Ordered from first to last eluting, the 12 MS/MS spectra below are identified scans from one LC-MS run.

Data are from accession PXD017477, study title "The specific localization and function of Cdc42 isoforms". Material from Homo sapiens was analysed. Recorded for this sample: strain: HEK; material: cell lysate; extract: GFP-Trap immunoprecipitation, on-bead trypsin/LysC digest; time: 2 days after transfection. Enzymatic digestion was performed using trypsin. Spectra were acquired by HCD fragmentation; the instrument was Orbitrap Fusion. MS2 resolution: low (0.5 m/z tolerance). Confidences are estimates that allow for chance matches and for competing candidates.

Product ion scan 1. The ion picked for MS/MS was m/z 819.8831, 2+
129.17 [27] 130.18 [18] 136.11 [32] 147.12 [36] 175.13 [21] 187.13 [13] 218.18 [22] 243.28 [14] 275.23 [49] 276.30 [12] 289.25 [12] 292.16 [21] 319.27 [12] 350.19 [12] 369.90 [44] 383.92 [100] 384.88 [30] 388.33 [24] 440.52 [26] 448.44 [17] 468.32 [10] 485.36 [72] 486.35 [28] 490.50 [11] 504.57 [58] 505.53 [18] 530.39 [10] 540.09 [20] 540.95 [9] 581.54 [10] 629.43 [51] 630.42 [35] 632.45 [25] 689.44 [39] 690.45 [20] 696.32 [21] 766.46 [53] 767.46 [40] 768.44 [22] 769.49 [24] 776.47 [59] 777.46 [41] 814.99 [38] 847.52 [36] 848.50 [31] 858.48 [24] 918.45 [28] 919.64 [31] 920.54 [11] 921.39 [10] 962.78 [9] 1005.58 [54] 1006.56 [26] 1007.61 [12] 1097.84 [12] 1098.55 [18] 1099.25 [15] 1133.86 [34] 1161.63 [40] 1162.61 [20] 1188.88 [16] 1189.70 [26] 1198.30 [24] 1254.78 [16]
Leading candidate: GEYQGVFHCAVETAK (fairly high)
Neutral mass: 1637.752 Da
Labelled peaks: y(1)-H2O = 129.17, Imm-Y = 136.11, y(1) = 147.12, b(2) = 187.13, y(2) = 218.18, y(3) = 319.27, b(3) = 350.19, y(4) = 448.44, y(5)-NH3 = 530.39, y(11)²⁺ = 581.54, y(8) = 858.48, b(8) = 918.45, y(9) = 1005.58, y(9) isotope = 1006.56, y(11) = 1161.63, y(11) isotope = 1162.61

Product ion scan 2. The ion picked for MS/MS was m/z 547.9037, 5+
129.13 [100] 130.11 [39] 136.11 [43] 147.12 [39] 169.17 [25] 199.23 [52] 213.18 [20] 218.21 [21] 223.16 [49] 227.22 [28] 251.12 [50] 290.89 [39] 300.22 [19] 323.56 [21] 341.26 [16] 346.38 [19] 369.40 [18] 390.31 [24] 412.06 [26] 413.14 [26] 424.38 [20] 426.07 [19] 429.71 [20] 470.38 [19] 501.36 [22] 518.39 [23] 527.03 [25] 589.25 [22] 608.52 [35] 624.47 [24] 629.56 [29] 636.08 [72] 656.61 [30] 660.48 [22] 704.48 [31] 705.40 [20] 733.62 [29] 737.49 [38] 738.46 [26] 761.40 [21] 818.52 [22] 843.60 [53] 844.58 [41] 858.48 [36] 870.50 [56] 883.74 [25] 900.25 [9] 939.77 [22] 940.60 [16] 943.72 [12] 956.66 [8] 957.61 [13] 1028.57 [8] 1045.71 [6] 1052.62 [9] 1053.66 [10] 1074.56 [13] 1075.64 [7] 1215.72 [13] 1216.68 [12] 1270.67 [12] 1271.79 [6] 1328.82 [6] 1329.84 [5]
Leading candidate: LKRPIELSDYIHPVCLPDKQTAAK (fairly high)
Neutral mass: 2734.482 Da
Labelled peaks: y(1)-H2O = 129.13, Imm-Y = 136.11, y(1) = 147.12, y(2) = 218.21, b(6)²⁺ = 369.40, y(4) = 390.31, y(12)³⁺ = 424.38, b(7)²⁺ = 426.07, y(8)²⁺ = 429.71, y(5)-NH3 = 501.36, y(5) = 518.39, b(9)²⁺ = 527.03, b(15)³⁺ = 589.25, b(5) or b(10)²⁺ = 608.52, y(17)³⁺ or y(6)-NH3 = 629.56, y(12)²⁺ = 636.08, y(13)²⁺ = 704.48, b(12)²⁺ = 733.62, b(6) = 737.49, y(7) = 761.40, y(8) = 858.48, y(16)²⁺ = 900.25, b(16)²⁺ = 939.77, y(17)²⁺ = 943.72, b(18)²⁺ = 1045.71, b(9) = 1052.62, y(10) = 1074.56, y(10) isotope = 1075.64, b(10) = 1215.72, b(10) isotope = 1216.68, y(12) = 1270.67, y(12) isotope = 1271.79, b(11) = 1328.82, b(11) isotope = 1329.84

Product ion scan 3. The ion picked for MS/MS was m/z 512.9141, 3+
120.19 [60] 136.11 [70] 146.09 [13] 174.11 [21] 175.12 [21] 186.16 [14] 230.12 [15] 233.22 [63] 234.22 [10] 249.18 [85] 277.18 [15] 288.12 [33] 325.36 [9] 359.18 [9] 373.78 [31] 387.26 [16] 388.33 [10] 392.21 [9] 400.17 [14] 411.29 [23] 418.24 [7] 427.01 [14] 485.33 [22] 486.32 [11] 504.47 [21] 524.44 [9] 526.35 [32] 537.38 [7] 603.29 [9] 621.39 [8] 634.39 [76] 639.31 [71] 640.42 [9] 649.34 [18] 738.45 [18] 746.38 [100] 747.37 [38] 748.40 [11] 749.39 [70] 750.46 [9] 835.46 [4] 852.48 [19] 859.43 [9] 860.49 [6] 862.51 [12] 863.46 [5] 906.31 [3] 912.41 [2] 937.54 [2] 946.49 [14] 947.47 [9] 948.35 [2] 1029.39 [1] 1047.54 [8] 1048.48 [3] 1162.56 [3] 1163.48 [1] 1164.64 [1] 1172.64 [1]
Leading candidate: FLNDTSLPHSCFR (fairly high)
Neutral mass: 1535.720 Da
Labelled peaks: Imm-F = 120.19, y(1) = 175.12, a(2) = 233.22, y(5)²⁺ = 325.36, y(6)²⁺ = 373.78, b(7)-H2O²⁺ = 387.26, b(9)-H2O²⁺ = 504.47, y(9)²⁺ = 524.44, y(5) = 649.34, y(6) = 746.38, y(6) isotope = 747.37, y(7) = 859.43, y(8) = 946.49, y(8) isotope = 947.47, y(9) = 1047.54, y(9) isotope = 1048.48, y(10) = 1162.56, y(10) isotope = 1163.48

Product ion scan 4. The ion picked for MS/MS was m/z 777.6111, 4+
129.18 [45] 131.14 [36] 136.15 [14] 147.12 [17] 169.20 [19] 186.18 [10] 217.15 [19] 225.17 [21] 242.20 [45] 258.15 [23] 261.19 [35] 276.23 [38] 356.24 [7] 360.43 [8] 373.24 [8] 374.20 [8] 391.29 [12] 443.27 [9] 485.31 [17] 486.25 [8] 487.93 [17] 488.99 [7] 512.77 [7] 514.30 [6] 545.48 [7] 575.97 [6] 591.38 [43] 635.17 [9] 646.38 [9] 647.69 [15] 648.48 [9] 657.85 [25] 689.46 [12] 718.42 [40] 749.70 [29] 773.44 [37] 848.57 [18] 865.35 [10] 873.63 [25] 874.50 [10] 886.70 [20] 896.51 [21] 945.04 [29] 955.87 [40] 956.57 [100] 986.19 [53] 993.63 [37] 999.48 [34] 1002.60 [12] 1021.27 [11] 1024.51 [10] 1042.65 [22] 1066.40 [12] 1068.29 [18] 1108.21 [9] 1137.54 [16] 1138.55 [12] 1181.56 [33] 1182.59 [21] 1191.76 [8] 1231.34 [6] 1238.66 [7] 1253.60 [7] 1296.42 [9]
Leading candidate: LQNGDLDHMIPQHCSSELDGKAPMVDEK (fairly high)
Neutral mass: 3106.415 Da
Labelled peaks: y(1)-H2O = 129.18, y(1) = 147.12, b(2)-NH3 = 225.17, b(2) = 242.20, y(2)-H2O = 258.15, y(2) = 276.23, b(3) = 356.24, y(3)-H2O = 373.24, y(3)-NH3 = 374.20, y(3) = 391.29, y(9)²⁺ = 487.93, b(9)²⁺ = 512.77, y(10)²⁺ = 545.48, y(18)³⁺ = 657.85, y(6) = 718.42, precursor-H2O⁴⁺ = 773.44, y(16)²⁺ or b(24)³⁺ = 873.63, y(26)³⁺ or y(9)-H2O = 956.57, y(18)²⁺ = 986.19, b(9) = 1024.51, y(19)²⁺ = 1042.65, y(20)²⁺ = 1108.21, b(10) = 1137.54, b(10) isotope = 1138.55

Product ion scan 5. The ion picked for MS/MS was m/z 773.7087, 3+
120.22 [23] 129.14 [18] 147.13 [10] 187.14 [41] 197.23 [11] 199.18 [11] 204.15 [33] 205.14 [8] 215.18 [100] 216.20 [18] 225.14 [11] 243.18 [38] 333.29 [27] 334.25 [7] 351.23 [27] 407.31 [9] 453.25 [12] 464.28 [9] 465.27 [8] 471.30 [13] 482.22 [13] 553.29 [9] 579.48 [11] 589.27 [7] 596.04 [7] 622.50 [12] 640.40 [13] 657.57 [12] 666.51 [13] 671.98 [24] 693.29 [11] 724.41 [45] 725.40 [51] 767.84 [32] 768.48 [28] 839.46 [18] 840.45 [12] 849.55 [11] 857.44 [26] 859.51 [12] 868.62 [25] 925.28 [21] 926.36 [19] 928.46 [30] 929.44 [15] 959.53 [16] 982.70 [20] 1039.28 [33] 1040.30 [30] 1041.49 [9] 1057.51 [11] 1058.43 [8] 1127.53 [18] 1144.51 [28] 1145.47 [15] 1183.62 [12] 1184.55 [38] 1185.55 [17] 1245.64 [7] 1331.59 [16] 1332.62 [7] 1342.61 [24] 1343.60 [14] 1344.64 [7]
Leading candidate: ELLDLHKQPTSEANCSAMFGK (fairly high)
Neutral mass: 2318.104 Da
Labelled peaks: Imm-F = 120.22, y(1)-H2O = 129.14, y(1) = 147.13, y(2)-NH3 = 187.14, y(2) = 204.15, a(2) = 215.18, b(2)-H2O = 225.14, b(2) = 243.18, y(3)-H2O = 333.29, y(3) = 351.23, b(4)-H2O = 453.25, y(4)-H2O = 464.28, b(4) = 471.30, y(4) = 482.22, y(5) = 553.29, b(10)-H2O²⁺ or y(16)³⁺ = 579.48, y(6) = 640.40, y(13)²⁺ = 671.98, precursor-H2O³⁺ = 767.84, y(8)-H2O = 839.46, b(7) = 849.55, y(8) = 857.44, y(16)-H2O²⁺ = 859.51, y(16)²⁺ = 868.62, y(17)²⁺ = 925.28, y(9) = 928.46, y(9) isotope = 929.44, b(8)-H2O = 959.53, y(18)²⁺ = 982.70, y(19)²⁺ = 1039.28, y(10) = 1057.51, y(11)-NH3 = 1127.53, y(11) = 1144.51, y(11) isotope = 1145.47, y(13) = 1342.61, y(13) isotope = 1343.60

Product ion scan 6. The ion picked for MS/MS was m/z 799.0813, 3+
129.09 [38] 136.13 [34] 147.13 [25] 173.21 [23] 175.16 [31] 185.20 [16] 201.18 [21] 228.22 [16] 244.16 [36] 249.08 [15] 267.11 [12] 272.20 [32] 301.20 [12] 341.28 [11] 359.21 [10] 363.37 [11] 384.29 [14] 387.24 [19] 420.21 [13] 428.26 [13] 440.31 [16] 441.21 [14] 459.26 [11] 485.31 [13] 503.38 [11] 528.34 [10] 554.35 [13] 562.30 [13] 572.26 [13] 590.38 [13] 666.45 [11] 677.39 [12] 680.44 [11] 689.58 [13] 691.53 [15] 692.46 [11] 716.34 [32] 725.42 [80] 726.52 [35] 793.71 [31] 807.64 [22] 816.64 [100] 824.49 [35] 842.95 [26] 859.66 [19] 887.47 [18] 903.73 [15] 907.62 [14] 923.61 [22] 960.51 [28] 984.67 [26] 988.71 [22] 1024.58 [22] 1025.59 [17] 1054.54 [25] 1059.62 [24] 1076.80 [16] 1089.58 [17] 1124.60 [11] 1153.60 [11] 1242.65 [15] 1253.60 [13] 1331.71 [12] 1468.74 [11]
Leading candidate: SSSGTGLSSPPLATQTVVPLQHCK (fairly high)
Neutral mass: 2394.222 Da
Labelled peaks: y(1)-H2O = 129.09, y(1) = 147.13, b(2) = 175.16, b(3)-H2O = 244.16, b(4)-H2O = 301.20, y(6)²⁺ = 363.37, y(3) = 387.24, b(5) = 420.21, b(6)-H2O = 459.26, a(7) = 562.30, b(7)-H2O or b(13)²⁺ = 572.26, b(7) = 590.38, b(8) = 677.39, y(6) = 725.42, y(6) isotope = 726.52, y(15)-H2O²⁺ = 807.64, y(15)²⁺ = 816.64, y(7) = 824.49, y(17)²⁺ = 903.73, y(8) = 923.61, y(18)²⁺ = 960.51, y(19)²⁺ = 988.71, y(9) = 1024.58, y(9) isotope = 1025.59, b(13)-H2O = 1124.60, y(11) = 1253.60

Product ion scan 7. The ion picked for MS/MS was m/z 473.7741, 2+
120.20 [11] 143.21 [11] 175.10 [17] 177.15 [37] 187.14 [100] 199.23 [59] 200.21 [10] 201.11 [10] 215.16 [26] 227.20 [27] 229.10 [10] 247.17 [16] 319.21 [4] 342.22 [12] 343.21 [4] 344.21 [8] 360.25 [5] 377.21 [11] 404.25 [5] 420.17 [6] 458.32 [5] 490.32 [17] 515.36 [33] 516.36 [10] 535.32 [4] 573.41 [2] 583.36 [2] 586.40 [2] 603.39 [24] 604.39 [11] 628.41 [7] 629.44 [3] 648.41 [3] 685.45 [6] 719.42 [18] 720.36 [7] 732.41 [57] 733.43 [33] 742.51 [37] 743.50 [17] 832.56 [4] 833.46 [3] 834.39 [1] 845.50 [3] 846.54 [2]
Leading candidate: TLELLVCR (fairly high)
Neutral mass: 945.534 Da
Labelled peaks: y(1) = 175.10, a(2) = 187.14, b(2) = 215.16, b(3) = 344.21, y(3)-NH3 = 360.25, y(3) = 377.21, y(4) = 490.32, y(5)-NH3 = 586.40, y(5) = 603.39, y(5) isotope = 604.39, y(6) = 732.41, y(6) isotope = 733.43, y(7) = 845.50, y(7) isotope = 846.54

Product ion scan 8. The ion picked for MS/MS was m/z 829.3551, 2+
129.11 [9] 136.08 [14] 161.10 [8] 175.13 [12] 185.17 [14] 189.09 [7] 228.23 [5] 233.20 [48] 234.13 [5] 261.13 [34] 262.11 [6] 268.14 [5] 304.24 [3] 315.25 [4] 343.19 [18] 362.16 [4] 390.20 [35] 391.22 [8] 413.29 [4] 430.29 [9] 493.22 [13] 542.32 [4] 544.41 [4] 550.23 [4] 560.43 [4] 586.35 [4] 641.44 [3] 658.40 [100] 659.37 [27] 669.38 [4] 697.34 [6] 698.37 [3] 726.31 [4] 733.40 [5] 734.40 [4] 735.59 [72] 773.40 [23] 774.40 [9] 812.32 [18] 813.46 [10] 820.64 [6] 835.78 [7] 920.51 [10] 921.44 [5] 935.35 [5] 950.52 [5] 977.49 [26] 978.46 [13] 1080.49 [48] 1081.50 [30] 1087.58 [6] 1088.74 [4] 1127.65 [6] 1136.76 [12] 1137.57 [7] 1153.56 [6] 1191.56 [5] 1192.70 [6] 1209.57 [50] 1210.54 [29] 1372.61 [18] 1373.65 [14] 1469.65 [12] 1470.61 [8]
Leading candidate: STPYECGFDPMSPAR (fairly high)
Neutral mass: 1656.696 Da
Labelled peaks: Imm-Y = 136.08, a(2) = 161.10, y(1) = 175.13, b(2) = 189.09, y(2)-H2O = 228.23, b(3)-H2O = 268.14, y(3) = 343.19, y(4)-NH3 = 413.29, y(4) = 430.29, y(5)-NH3 = 544.41, a(5) = 550.23, y(6)-NH3 = 641.44, y(6) = 658.40, y(6) isotope = 659.37, y(13)-H2O²⁺ = 726.31, y(13)²⁺ = 735.59, y(7) = 773.40, y(7) isotope = 774.40, y(8) = 920.51, y(8) isotope = 921.44, y(9) = 977.49, y(9) isotope = 978.46, y(10) = 1080.49, y(10) isotope = 1081.50, y(11)-H2O = 1191.56, y(11) = 1209.57, y(12) = 1372.61, y(12) isotope = 1373.65, y(13) = 1469.65, y(13) isotope = 1470.61

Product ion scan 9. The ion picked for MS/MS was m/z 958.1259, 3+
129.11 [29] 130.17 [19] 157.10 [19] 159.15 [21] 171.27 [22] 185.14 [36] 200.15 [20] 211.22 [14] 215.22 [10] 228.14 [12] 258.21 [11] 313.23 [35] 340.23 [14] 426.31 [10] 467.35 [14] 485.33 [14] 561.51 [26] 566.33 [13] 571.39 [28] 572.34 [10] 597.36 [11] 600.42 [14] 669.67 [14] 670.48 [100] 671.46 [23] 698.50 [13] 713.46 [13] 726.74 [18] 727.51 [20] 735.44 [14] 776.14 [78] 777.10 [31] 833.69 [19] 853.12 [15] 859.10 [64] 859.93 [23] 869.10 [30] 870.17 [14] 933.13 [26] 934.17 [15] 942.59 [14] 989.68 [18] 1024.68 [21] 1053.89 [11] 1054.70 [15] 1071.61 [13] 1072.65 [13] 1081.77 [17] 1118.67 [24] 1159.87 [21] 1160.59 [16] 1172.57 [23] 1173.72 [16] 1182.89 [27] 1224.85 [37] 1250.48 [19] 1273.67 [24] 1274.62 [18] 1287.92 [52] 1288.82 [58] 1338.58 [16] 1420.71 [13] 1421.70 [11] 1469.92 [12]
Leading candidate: TLDHVLTHGCFDIFTTEEDHPFAVK (fairly high)
Neutral mass: 2871.356 Da
Labelled peaks: y(1)-H2O = 129.11, b(2) = 215.22, b(6)²⁺ = 340.23, b(4) = 467.35, b(13)³⁺ = 485.33, y(5) = 561.51, b(5) = 566.33, b(12)²⁺ = 670.48, y(6) = 698.50, b(22)³⁺ = 853.12, y(8) = 942.59, y(9) = 1071.61, y(10) = 1172.57, y(10) isotope = 1173.72, b(11) = 1224.85, y(11) = 1273.67, y(11) isotope = 1274.62, y(12) = 1420.71, y(12) isotope = 1421.70

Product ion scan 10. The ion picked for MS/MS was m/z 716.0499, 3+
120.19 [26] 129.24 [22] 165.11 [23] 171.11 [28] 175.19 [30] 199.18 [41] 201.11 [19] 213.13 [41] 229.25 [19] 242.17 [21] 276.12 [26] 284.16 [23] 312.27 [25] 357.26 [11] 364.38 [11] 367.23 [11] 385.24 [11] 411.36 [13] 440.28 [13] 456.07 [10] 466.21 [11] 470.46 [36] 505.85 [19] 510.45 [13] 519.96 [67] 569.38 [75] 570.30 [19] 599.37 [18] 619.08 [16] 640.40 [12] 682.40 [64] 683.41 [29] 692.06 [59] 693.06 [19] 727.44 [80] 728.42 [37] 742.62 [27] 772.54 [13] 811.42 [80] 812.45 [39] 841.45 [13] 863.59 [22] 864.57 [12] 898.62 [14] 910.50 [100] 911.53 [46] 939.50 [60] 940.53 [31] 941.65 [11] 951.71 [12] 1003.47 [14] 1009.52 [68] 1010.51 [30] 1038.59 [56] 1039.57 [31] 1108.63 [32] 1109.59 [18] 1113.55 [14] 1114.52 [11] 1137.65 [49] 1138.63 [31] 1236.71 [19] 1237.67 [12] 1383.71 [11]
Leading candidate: TIREVQPDVVVVELCQYR (fairly high)
Neutral mass: 2145.128 Da
Labelled peaks: y(1) = 175.19, b(6)²⁺ = 364.38, y(3) = 466.21, b(8)²⁺ = 470.46, b(9)²⁺ = 519.96, y(4) or b(10)²⁺ = 569.38, b(5) = 599.37, b(11)²⁺ = 619.08, y(5) = 682.40, y(5) isotope = 683.41, b(6) = 727.44, b(6) isotope = 728.42, y(6) = 811.42, y(6) isotope = 812.45, y(7) = 910.50, y(7) isotope = 911.53, b(8) = 939.50, b(8) isotope = 940.53, y(8) = 1009.52, y(8) isotope = 1010.51, b(9) = 1038.59, b(9) isotope = 1039.57, y(9) = 1108.63, y(9) isotope = 1109.59, b(10) = 1137.65, b(10) isotope = 1138.63, b(11) = 1236.71, b(11) isotope = 1237.67

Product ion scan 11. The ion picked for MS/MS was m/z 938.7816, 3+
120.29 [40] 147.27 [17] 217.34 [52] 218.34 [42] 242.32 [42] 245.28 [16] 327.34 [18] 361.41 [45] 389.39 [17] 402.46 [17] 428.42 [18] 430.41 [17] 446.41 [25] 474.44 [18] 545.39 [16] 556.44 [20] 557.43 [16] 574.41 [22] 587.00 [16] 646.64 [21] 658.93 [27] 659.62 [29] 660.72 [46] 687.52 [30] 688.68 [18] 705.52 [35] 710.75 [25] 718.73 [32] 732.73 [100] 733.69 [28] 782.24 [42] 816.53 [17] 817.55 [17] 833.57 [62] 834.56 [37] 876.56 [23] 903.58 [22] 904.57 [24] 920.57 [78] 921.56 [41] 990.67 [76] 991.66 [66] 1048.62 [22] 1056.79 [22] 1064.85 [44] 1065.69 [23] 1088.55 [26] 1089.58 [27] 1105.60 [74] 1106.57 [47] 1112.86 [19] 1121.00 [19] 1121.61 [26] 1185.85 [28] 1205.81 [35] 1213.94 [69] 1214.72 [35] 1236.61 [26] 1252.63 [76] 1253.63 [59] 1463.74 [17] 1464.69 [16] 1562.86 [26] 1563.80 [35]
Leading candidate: SGPFGQVFRPDNFIFGQCGAGNNWAK (fairly high)
Neutral mass: 2813.323 Da
Labelled peaks: Imm-F = 120.29, y(1) = 147.27, b(3) = 242.32, b(4) = 389.39, b(5)-H2O = 428.42, b(5) = 446.41, b(6)-H2O = 556.44, b(6) = 574.41, b(14)²⁺ = 782.24, y(8) = 817.55, y(9)-NH3 = 903.58, y(9) = 920.57, y(9) isotope = 921.56, b(18)-H2O²⁺ = 990.67, y(10) = 1048.62, b(10)-NH3 = 1056.79, y(11)-NH3 = 1088.55, y(11) = 1105.60, y(11) isotope = 1106.57, y(20)²⁺ = 1121.00, y(22)²⁺ = 1213.94, y(12) = 1252.63, y(12) isotope = 1253.63, b(14) = 1562.86

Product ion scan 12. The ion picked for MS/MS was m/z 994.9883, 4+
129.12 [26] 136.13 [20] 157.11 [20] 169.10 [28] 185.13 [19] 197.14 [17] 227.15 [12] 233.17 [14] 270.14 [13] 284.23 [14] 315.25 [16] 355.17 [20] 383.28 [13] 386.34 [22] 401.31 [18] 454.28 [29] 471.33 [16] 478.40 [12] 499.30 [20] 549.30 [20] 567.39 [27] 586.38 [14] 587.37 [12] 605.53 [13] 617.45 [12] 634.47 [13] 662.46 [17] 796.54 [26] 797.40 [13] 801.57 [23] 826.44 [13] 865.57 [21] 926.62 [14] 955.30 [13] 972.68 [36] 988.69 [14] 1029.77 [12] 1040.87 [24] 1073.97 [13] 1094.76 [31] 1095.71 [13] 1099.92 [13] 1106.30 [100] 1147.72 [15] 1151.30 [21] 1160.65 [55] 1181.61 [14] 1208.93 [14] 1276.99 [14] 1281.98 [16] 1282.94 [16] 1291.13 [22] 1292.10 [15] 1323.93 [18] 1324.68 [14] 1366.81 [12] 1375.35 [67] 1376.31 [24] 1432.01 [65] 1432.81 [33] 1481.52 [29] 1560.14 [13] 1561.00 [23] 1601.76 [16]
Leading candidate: ALSGGLYPVSAVLCDDDIMLTIKPGEHGSTYGGNPLGCR (fairly high)
Neutral mass: 3975.924 Da
Labelled peaks: Imm-Y = 136.13, a(2) or y(1)-H2O = 157.11, b(2) = 185.13, b(5) = 386.34, a(6) = 471.33, b(6) = 499.30, b(7) = 662.46, y(16)²⁺ = 801.57, y(17)²⁺ = 865.57, y(19)²⁺ = 972.68, y(30)³⁺ = 1040.87, y(21)²⁺ = 1094.76, y(32)³⁺ = 1106.30, y(22)²⁺ = 1151.30, y(33)³⁺ = 1160.65, y(12) = 1181.61, y(23)²⁺ = 1208.93, y(25)²⁺ = 1323.93, y(26)²⁺ = 1375.35, y(27)²⁺ = 1432.01, y(28)²⁺ = 1481.52, y(30)²⁺ = 1560.14, y(16) = 1601.76